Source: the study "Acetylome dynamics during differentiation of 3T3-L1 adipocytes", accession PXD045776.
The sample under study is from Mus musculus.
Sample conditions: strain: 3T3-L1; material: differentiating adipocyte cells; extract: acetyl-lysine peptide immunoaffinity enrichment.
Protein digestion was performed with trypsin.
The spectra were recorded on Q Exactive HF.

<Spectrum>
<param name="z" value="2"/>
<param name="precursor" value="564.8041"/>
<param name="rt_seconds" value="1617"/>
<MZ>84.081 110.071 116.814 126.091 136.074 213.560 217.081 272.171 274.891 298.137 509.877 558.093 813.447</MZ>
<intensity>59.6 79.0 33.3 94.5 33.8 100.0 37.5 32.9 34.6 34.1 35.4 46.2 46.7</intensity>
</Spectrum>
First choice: ESVGSGK(+42.01)AVPR
Est. probability: 90%
Modifications: acetylation on K7; Molecular formula: C47H81N15O17; Neutral mass: 1127.594 Da
Fragment matches: 126.091 [Imm-K(ac)-NH3], 217.081 [b2], 272.171 [y2], 298.137 [b3-H2O], 813.447 [y8]